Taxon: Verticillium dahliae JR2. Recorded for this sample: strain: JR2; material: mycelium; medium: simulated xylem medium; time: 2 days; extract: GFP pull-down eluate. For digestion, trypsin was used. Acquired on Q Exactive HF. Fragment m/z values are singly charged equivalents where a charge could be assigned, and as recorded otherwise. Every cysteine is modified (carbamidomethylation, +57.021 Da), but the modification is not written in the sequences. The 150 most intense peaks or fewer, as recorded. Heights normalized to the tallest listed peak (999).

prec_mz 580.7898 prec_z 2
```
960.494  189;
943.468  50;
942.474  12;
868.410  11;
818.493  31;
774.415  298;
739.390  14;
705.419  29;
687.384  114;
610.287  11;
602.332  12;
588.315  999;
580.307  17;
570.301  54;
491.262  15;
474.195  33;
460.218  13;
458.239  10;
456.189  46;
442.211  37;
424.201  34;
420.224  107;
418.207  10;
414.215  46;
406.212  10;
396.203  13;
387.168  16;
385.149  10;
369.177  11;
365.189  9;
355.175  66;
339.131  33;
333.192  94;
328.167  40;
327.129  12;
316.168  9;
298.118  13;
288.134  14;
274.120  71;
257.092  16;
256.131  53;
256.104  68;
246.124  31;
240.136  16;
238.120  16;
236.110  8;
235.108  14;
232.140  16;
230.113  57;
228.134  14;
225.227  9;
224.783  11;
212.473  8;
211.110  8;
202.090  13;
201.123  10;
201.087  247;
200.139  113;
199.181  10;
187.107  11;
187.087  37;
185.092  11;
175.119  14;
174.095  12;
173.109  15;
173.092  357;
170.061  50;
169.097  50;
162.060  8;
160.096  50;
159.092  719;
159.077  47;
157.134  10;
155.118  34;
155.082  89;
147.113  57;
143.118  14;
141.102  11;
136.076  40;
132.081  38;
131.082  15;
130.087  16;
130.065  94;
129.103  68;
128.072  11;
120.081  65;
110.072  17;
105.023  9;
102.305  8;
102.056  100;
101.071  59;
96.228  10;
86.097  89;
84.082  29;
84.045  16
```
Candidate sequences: {"AEWSVPASWK": "confident, 99%"}
Modified residues: none
Formula: C55H77N13O15
Calculated monoisotopic mass: 1159.5662 Da
Precursor mass error: -1.0 ppm
Share of listed intensity explained: 72%
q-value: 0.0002
Protein match: Nitroreductase domain-containing protein (BJF96_g9253, A0A2J8DG38)
Organism: Verticillium dahliae
Precursor neutral mass: 1159.565 Da
Matched peaks: 588.32 = y5, 159.09 = immonium W, 173.09 = a2, 774.42 = y7, 201.09 = b2, 960.49 = y8, 687.38 = y6, 420.22 = y3, 102.06 = immonium E, 333.19 = y2, 274.12 = int(WS), 129.10 = y1-H2O, 147.11 = y1, 570.30 = y5-H2O, 256.13 = int(PAS), 160.10 = immonium W isotope, 943.47 = y8-NH3, 169.10 = int(PA), 159.08 = int(AS), 456.19 = b4-H2O, 442.21 = int(PASW), 474.20 = b4, 246.12 = int(WS-CO), 84.08 = immonium K-NH3, 130.09 = y1-NH3, 387.17 = b3, 84.05 = immonium E-H2O, 238.12 = int(PAS-H2O), 131.08 = int(AS-CO), 491.26 = y4, 202.09 = b2 isotope, 174.10 = a2 isotope, 141.10 = int(PA-CO), 187.11 = int(SV), 316.17 = y2-NH3